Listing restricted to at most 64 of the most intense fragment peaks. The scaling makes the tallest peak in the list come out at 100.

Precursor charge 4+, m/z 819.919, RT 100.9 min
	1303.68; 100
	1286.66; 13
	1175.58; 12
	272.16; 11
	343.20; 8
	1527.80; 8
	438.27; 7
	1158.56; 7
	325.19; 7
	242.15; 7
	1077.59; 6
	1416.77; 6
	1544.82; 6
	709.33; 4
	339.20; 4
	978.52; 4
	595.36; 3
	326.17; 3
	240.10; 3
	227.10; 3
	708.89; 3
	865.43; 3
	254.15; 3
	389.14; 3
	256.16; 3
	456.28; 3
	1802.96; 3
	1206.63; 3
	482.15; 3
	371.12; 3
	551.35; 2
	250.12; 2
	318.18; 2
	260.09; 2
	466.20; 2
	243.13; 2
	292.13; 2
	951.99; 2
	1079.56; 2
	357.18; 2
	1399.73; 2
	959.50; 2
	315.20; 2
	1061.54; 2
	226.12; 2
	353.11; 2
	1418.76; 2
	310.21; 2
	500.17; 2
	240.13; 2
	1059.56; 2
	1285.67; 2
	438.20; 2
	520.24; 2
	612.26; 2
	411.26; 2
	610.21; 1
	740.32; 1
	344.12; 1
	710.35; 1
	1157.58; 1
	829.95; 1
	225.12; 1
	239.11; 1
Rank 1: TVAAILENYQQEDGSIQIPEVLRPYMGNK
Match confidence: very likely, 90%
Alternative assignments: -
Modifications: none | Monoisotopic mass: 3275.6496 Da | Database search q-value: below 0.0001 | Source protein: Serine--tRNA ligase (serS, A0A0B6AWZ1) | Species: Priestia megaterium | Neutral mass: 3275.647 Da | Residues the ladder does not order: T1-A3, L6-I16, P24-M26, G27-K29
Peaks accounted for: 318.18 y3 | 709.33 y6 | 865.43 y7 | 978.52 y8 | 1077.59 y9 | 1206.63 y10 | 1303.68 y11 | 1416.77 y12 | 708.89 y12^2+ | 1544.82 y13 | 272.16 b3 | 343.20 b4 | 456.28 b5 | 1285.67 y11-H2O | 1286.66 y11-NH3 | 1399.73 y12-NH3 | 1527.80 y13-NH3 | 254.15 b3-H2O | 325.19 b4-H2O | 438.27 b5-H2O | 551.35 b6-H2O | 315.20 a4 | 225.12 internal-LE-H2O | 227.10 internal-PE | 242.15 internal-IQ | 243.13 internal-LE | 256.16 internal-AAI | 260.09 internal-DGS | 292.13 internal-YQ | 326.17 internal-PEV | 339.20 internal-QIP | 357.18 internal-LEN | 520.24 internal-LENY | 595.36 internal-PEVLR

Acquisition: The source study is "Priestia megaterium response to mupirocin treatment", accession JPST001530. The sample derives from Priestia megaterium NBRC 15308 = ATCC 14581. Sample details: strain: NBRC 15308 (ATCC 14581). Protein digestion was performed with trypsin. The measurements were made on Q Exactive.